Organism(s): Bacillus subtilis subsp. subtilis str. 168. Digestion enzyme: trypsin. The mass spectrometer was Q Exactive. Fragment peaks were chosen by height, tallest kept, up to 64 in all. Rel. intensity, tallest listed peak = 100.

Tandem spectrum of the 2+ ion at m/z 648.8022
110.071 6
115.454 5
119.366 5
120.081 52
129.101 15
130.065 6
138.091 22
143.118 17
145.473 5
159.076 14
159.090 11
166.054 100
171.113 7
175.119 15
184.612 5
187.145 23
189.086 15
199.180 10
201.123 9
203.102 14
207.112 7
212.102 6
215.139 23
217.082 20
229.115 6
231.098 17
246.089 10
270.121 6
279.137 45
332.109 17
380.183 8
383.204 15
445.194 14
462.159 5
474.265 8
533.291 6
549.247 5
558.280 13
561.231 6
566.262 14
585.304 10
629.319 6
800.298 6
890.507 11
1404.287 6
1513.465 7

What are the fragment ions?
imm. W = 159.090 | y1 = 166.054 | a2 = 189.086 | y2-CH4SO = 215.139 | b2 = 217.082 | y2 = 279.137 | y3 = 380.183 | b4 = 462.159 | b5 = 561.231 | y4 = 566.262

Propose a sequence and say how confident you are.
SEMNVGIWTLM[+15.9949] (confidence 99%)